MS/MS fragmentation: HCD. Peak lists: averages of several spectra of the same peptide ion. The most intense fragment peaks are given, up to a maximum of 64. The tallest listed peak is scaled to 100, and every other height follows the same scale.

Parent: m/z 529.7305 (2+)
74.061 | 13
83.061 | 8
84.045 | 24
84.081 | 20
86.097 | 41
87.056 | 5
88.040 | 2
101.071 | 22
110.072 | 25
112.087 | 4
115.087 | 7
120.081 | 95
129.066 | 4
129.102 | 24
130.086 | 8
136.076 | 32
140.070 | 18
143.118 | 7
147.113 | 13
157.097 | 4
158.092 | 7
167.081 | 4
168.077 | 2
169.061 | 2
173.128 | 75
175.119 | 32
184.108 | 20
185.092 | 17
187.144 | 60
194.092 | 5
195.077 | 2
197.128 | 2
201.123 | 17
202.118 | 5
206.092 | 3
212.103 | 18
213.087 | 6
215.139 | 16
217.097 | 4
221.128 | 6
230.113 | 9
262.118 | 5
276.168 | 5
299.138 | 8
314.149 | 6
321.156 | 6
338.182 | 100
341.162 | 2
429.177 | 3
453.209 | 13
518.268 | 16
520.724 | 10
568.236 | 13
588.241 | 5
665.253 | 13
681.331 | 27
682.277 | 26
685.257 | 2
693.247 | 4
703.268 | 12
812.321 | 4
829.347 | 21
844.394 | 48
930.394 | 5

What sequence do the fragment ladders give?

Neutral precursor mass: 1057.446 Da, from m/z 529.7305 at charge 2+.

y series, C-terminal end first, starting from the mass of water plus a proton (19.018):
y1 175.119: +156.101 = R
y2 338.182: +163.063 = Y
y3 453.209: +115.027 = D
y4 568.236: +115.027 = D
y5 682.277: +114.041 = N
y6 829.347: +147.070 = F
y7 930.394: +101.047 = T
From the last y ion to the whole peptide (MH+): 128.06 = Q

The peptide in the match is QTFNDDYR, at 1057.446 Da by calculation.

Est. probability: 99%
Marked peaks: 338.18 y2; 120.08 Imm-F; 136.08 Imm-Y; 175.12 y1; 682.28 y5; 84.05 Imm-Q-NH3; 101.07 a1; 829.35 y6; 212.10 b2-H2O; 453.21 y3; 665.25 y5-NH3; 74.06 Imm-T; 568.24 y4; 703.27 b6-H2O; 520.72 prec-H2O++; 230.11 b2; 158.09 y1-NH3; 213.09 b2-NH3; 321.16 y2-NH3; 202.12 a2; 87.06 Imm-N; 588.24 b5-H2O; 262.12 int. FN; 930.39 y7; 112.09 Imm-R-NH3; 812.32 y6-NH3; 88.04 Imm-D